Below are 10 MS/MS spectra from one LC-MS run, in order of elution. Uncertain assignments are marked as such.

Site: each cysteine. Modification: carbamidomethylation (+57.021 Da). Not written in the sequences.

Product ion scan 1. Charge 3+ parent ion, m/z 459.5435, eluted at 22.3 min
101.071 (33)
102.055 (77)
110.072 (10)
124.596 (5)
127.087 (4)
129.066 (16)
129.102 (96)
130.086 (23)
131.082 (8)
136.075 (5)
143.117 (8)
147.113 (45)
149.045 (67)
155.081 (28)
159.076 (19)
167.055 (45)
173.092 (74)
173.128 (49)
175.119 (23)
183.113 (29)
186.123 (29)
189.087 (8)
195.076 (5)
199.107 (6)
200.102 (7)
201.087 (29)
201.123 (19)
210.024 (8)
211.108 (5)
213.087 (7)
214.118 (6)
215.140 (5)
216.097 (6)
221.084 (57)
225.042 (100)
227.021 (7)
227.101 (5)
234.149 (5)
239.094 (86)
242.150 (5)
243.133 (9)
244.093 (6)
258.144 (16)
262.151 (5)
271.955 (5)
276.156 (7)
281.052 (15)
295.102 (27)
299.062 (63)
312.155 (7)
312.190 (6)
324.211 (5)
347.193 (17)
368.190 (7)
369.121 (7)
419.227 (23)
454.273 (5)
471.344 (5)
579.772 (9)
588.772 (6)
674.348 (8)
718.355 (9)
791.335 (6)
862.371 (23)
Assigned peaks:
* 147.113 = y1
* 276.156 = y2
* 347.193 = y3
* 791.335 = y7
* 862.371 = y8
* 588.772 = y11^2+
* 201.087 = b2
* 129.102 = y1-18
* 130.086 = y1-17
* 258.144 = y2-18
* 579.772 = y11-18^2+
* 173.092 = a2
* 102.055 = imm E
Best match: AEEGKAEEADAEK
Certainty: 0.99
Mass error: -1.2 ppm; Source protein: Myristoylated alanine-rich C-kinase substrate (marcksb, F6NXD5)

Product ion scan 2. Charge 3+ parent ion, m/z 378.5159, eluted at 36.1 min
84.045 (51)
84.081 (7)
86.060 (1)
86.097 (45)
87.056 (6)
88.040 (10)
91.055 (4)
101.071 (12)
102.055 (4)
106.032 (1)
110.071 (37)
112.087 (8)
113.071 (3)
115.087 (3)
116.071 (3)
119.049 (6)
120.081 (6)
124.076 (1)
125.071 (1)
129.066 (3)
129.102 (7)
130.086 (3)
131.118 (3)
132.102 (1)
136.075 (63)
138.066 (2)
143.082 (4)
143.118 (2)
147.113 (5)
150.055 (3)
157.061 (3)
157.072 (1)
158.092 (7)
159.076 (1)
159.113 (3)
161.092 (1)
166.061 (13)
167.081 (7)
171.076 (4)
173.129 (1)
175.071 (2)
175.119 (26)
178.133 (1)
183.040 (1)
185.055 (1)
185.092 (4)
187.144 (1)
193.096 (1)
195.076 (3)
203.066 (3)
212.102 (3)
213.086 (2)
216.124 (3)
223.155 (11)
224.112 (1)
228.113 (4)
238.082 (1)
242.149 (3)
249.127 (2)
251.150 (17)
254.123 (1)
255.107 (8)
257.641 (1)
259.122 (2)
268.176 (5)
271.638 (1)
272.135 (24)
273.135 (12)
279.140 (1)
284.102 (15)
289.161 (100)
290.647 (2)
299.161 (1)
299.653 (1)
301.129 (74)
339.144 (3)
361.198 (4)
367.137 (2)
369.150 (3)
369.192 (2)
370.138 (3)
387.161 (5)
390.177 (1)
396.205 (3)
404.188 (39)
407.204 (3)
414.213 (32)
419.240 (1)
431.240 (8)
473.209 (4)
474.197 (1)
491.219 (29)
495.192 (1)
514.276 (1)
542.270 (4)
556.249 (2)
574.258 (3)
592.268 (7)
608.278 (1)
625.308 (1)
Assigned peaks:
* 175.119 = y1
* 289.161 = y2
* 404.188 = y3
* 491.219 = y4
* 592.268 = y5
* 301.129 = b2
* 414.213 = b3
* 542.270 = b4
* 271.638 = b4^2+
* 158.092 = y1-17
* 272.135 = y2-17
* 387.161 = y3-17
* 473.209 = y4-18
* 474.197 = y4-17
* 574.258 = y5-18
* 396.205 = b3-18
* 625.308 = b5-18
* 273.135 = a2
* 514.276 = a4
* 175.071 = internal SD-28
* 185.055 = internal SD-18
* 203.066 = internal SD
* 223.155 = internal HL-28
* 242.149 = internal LQ
* 251.150 = internal HL
* 84.045 = imm Q-17
* 86.097 = imm L/I
* 87.056 = imm N
* 88.040 = imm D
* 101.071 = imm Q
* 110.071 = imm H
* 112.087 = imm R-17
* 136.075 = imm Y
Best match: YHLQTSDNR
Certainty: 0.99
Mass error: -0.2 ppm; Source protein: Fascin (fscn1a, Q08C47)

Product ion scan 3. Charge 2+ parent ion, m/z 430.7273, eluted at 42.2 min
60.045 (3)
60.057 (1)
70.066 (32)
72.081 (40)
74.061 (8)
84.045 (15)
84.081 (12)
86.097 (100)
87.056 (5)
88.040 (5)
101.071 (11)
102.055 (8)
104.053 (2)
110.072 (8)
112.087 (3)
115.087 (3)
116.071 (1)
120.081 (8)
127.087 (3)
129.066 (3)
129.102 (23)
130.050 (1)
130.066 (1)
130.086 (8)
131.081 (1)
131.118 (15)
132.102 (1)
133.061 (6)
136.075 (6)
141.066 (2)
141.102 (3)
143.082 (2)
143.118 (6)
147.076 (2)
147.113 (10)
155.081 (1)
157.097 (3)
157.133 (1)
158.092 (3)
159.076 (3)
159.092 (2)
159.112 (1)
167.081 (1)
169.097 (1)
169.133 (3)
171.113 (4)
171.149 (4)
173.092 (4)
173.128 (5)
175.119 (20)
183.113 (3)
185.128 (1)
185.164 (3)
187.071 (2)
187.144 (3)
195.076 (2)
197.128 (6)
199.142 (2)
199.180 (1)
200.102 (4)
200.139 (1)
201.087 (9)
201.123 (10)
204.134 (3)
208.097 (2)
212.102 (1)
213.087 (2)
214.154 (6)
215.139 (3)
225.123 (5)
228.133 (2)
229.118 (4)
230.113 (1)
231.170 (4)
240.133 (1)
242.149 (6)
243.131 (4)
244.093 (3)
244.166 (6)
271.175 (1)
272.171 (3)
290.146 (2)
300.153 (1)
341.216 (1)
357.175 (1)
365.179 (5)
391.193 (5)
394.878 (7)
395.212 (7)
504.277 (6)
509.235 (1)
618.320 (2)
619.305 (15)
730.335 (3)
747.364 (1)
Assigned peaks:
* 175.119 = y1
* 290.146 = y2
* 391.193 = y3
* 504.277 = y4
* 619.305 = y5
* 747.364 = y6
* 242.149 = b2
* 357.175 = b3
* 158.092 = y1-17
* 730.335 = y6-17
* 365.179 = y6-18^2+
* 225.123 = b2-17
* 214.154 = a2
* 74.061 = imm T
* 84.045 = imm Q-17
* 86.097 = imm L/I
* 88.040 = imm D
* 101.071 = imm Q
* 112.087 = imm R-17
Best match: LQDLTDR
Certainty: 0.98
Mass error: +0.1 ppm; Source protein: Hypoxia up-regulated protein 1 (hyou1, Q7ZUW2)

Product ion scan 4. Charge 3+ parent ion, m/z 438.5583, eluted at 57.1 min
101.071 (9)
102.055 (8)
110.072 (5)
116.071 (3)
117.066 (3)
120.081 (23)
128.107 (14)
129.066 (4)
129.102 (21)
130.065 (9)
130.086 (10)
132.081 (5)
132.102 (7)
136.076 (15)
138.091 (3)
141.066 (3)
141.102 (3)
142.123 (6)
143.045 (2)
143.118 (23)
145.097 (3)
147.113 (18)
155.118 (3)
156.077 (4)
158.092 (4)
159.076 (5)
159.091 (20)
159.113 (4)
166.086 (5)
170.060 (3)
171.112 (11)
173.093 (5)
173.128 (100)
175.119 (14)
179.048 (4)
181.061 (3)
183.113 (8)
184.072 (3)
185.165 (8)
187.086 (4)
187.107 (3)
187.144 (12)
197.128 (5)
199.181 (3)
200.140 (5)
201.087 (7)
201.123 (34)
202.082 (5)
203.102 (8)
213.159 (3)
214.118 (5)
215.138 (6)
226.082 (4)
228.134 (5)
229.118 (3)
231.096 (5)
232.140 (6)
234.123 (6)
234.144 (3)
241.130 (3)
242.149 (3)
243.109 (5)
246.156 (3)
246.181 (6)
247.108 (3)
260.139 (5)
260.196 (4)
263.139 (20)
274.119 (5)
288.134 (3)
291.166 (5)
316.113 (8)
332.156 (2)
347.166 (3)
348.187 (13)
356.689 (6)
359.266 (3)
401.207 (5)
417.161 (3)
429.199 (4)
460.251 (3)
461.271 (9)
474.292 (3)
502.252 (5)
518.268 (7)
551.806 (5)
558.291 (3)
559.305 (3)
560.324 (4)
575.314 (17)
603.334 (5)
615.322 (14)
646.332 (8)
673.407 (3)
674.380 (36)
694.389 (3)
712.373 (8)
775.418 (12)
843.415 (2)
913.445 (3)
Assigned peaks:
* 175.119 = y1
* 246.156 = y2
* 518.268 = y5
* 615.322 = y6
* 712.373 = y7
* 356.689 = y7^2+
* 913.445 = y9
* 215.138 = b2
* 158.092 = y1-17
* 197.128 = b2-18
* 187.144 = a2
* 101.071 = imm Q
* 159.091 = imm W
Best match: ITWSNPPSQGAR
Certainty: 0.90
Mass error: +0.5 ppm; Source protein: Aspartate aminotransferase (got1, Q7ZUW8)

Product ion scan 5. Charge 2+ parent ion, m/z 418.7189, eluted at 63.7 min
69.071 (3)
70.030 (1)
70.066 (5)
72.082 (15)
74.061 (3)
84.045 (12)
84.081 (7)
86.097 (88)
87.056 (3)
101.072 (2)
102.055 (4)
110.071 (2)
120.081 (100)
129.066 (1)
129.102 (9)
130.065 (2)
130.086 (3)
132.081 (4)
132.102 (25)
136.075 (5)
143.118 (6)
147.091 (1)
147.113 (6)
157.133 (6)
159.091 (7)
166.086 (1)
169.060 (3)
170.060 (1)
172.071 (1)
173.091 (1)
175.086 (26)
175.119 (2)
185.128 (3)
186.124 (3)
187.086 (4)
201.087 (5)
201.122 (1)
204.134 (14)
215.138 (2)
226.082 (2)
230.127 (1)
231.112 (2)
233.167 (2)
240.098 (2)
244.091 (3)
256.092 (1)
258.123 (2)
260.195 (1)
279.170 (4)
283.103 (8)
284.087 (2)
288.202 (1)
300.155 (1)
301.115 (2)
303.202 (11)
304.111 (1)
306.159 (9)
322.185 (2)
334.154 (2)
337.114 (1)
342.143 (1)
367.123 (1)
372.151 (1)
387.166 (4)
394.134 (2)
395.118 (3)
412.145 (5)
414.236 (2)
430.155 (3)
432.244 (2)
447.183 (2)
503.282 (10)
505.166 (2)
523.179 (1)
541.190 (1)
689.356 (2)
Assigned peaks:
* 147.113 = y1
* 204.134 = y2
* 303.202 = y3
* 432.244 = y4
* 503.282 = y5
* 689.356 = y6
* 334.154 = b2
* 129.102 = y1-18
* 130.086 = y1-17
* 186.124 = y2-18
* 414.236 = y4-18
* 306.159 = a2
* 300.155 = internal AEV
* 387.166 = internal WAE
* 72.082 = imm V
* 84.045 = imm E-18
* 84.081 = imm K-17
* 102.055 = imm E
* 120.081 = imm F
* 159.091 = imm W
Best match: FWAEVGK
Certainty: 0.99
Mass error: +0.5 ppm; Source protein: Myomesin 1A (skelemin) (myom1a, A0A8M1NUG4)

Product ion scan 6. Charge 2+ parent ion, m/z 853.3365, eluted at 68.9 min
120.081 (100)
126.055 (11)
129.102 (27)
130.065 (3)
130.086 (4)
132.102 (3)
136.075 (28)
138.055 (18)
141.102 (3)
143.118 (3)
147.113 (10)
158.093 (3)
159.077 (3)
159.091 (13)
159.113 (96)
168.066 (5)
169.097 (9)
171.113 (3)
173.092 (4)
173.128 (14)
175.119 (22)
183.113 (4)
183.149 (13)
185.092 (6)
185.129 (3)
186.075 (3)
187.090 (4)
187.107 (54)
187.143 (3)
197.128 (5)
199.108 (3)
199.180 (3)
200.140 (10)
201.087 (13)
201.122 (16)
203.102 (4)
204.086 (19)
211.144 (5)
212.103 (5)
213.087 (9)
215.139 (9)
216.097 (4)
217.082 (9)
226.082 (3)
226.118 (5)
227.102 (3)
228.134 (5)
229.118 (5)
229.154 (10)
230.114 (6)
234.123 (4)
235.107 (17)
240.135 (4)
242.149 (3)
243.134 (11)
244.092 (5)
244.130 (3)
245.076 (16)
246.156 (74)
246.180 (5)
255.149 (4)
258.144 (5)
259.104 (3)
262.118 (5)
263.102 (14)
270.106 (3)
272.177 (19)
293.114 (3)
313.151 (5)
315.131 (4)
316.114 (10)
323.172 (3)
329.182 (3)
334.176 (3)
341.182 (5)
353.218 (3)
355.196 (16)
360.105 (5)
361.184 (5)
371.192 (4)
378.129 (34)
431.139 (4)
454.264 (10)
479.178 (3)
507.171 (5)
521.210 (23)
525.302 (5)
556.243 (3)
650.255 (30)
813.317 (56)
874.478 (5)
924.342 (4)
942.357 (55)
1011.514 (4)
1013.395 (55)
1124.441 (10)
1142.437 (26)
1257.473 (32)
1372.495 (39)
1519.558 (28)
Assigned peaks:
* 175.119 = y1
* 246.156 = y2
* 361.184 = y3
* 521.210 = y4
* 650.255 = y5
* 813.317 = y6
* 942.357 = y7
* 1013.395 = y8
* 1142.437 = y9
* 1257.473 = y10
* 1372.495 = y11
* 1519.558 = y12
* 187.107 = b2
* 334.176 = b3
* 158.093 = y1-17
* 924.342 = y7-18
* 1124.441 = y9-18
* 169.097 = b2-18
* 159.113 = a2
* 173.092 = internal EA-28
* 201.087 = internal EA
* 217.082 = internal DE-28
* 235.107 = internal FD-28
* 245.076 = internal DE
* 263.102 = internal FD
* 293.114 = internal EY
* 316.114 = internal DEA
* 360.105 = internal DDE
* 378.129 = internal FDD
* 431.139 = internal DDEA
* 507.171 = internal FDDE
* 120.081 = imm F
* 136.075 = imm Y
Best match: SVFDDEAEYECDAR
Certainty: 0.99
Mass error: +0.6 ppm; Source protein: Titin isoform X1 (ttn.2, A0AC58GHF7)

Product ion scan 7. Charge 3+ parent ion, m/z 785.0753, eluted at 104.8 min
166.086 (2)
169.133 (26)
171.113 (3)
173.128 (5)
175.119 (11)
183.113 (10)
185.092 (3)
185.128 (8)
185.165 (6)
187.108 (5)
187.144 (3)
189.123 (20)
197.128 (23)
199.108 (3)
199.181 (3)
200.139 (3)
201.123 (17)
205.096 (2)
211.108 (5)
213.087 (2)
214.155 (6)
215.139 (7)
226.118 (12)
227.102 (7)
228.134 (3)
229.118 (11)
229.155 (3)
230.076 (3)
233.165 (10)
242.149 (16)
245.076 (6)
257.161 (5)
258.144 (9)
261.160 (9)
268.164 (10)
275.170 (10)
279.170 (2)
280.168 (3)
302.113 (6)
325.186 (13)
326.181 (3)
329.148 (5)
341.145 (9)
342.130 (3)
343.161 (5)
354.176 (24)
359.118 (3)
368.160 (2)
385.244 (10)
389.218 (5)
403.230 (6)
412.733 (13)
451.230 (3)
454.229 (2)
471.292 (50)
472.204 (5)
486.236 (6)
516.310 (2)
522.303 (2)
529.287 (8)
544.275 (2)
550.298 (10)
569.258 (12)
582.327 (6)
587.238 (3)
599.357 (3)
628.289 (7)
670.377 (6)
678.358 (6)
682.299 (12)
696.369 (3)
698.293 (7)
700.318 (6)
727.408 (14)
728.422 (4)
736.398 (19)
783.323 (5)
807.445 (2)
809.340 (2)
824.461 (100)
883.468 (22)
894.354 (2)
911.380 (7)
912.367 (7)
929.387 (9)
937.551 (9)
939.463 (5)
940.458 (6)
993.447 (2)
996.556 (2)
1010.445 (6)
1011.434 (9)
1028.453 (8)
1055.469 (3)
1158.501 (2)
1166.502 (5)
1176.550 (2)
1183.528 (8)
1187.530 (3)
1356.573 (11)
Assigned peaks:
* 275.170 = y2
* 471.292 = y4
* 599.357 = y5
* 670.377 = y6
* 727.408 = y7
* 824.461 = y8
* 412.733 = y8^2+
* 937.551 = y9
* 229.118 = b2
* 587.238 = b5
* 700.318 = b6
* 929.387 = b8
* 1028.453 = b9
* 257.161 = y2-18
* 258.144 = y2-17
* 582.327 = y5-17
* 807.445 = y8-17
* 211.108 = b2-18
* 682.299 = b6-18
* 911.380 = b8-18
* 912.367 = b8-17
* 1010.445 = b9-18
* 1011.434 = b9-17
* 1158.501 = b10-17
* 201.123 = a2
* 226.118 = internal PGA
* 268.164 = internal IPG
* 325.186 = internal QPV
* 329.148 = internal NDV
* 343.161 = internal DNL
* 354.176 = internal PGAQ
* 359.118 = internal EDN
* 389.218 = internal FLQ
* 451.230 = internal PGAQP
* 472.204 = internal EDNL
* 550.298 = internal PGAQPV
Best match: EVEDNLNDVFLQIPGAQPVQK
Certainty: 0.99
Mass error: +3.4 ppm; Source protein: Integrin beta-4 isoform X1 (itgb4, A0AC58G6C8)
Further peaks fit a co-eluting peptide: VSWRPPSDDGGSDIFGYIVER [z=3] - y1 175.119, b2 187.108, y3 403.230, y4 516.310, b4 529.287, y6 736.398, y7 883.468, y8 996.556, b13 1356.573

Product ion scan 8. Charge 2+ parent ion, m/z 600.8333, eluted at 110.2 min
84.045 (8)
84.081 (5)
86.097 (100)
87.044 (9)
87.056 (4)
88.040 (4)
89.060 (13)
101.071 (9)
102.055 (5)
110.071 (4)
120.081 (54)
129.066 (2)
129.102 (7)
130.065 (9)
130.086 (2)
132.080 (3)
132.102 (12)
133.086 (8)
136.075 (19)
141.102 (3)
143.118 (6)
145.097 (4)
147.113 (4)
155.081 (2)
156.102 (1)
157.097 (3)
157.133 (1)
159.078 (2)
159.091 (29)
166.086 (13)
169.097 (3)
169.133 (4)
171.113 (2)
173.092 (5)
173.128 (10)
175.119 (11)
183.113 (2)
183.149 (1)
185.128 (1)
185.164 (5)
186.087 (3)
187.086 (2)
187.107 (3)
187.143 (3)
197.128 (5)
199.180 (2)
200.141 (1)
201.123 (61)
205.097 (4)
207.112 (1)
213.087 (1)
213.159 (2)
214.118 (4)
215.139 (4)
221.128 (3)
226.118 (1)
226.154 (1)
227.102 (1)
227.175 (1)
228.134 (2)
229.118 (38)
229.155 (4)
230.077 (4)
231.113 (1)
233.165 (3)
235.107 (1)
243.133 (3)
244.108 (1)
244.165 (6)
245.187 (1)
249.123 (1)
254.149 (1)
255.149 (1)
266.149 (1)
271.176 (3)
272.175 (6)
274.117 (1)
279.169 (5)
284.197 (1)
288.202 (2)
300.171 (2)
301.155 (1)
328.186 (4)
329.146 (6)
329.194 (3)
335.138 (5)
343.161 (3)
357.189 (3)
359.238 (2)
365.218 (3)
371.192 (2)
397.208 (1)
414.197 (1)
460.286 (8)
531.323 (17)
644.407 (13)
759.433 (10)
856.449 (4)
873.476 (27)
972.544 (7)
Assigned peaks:
* 175.119 = y1
* 288.202 = y2
* 359.238 = y3
* 460.286 = y4
* 531.323 = y5
* 644.407 = y6
* 759.433 = y7
* 873.476 = y8
* 972.544 = y9
* 229.118 = b2
* 328.186 = b3
* 271.176 = y2-17
* 856.449 = y8-17
* 88.040 = a1
* 201.123 = a2
* 145.097 = internal AT-28
* 155.081 = internal AT-18
* 157.133 = internal IA-28
* 173.092 = internal AT
* 185.128 = internal IA
* 185.164 = internal LV-28
* 213.159 = internal LV
* 214.118 = internal VN
* 230.077 = internal ND
* 329.146 = internal VND
* 343.161 = internal NDI
* 414.197 = internal NDIA
* 86.097 = imm L/I
* 87.056 = imm N
Best match: DLVNDIATALR
Certainty: 0.99
Mass error: +0.9 ppm; Source protein: Alpha-L-fucosidase (fuca2, Q68EI7)

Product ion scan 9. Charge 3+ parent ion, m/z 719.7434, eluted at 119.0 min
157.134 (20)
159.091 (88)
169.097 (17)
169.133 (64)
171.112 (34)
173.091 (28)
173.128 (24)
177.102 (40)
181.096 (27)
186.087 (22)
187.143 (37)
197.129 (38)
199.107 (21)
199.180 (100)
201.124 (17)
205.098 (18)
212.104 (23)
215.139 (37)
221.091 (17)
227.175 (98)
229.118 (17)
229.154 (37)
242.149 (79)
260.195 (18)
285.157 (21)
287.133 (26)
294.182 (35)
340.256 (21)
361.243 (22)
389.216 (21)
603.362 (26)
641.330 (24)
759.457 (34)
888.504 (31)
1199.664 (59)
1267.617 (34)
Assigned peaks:
* 260.195 = y2
* 361.243 = y3
* 603.362 = y5
* 759.457 = y7
* 888.504 = y8
* 242.149 = b3
* 389.216 = b4
* 229.154 = y4-17^2+
* 285.157 = internal GQV
* 287.133 = internal TGQ
Best match: AGLFLTGQVAPTLEGVEITIK
Certainty: 0.90
Mass error: -0.4 ppm; Source protein: BOS complex subunit NOMO1 (nomo, X1WEJ6)

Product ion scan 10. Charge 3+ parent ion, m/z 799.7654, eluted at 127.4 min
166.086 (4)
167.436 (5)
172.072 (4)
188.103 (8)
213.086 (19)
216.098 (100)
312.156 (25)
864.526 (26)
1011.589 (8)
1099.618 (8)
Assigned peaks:
* 864.526 = y8
* 1011.589 = y9
* 216.098 = b2
* 312.156 = b3-17
* 188.103 = a2
* 213.086 = internal PD
Best match: TNIPDVFAAGDVVSFPLTLVGHK
Certainty: 0.60

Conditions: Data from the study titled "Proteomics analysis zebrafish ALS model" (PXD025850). Derived from Danio rerio. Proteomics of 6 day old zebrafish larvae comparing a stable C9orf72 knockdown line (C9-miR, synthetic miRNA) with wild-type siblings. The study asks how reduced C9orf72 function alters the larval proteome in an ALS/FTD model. Recorded for this sample: material: whole larvae; time: 6 days post fertilization. Digestion protease: trypsin. Mass spectrometer used: Q Exactive.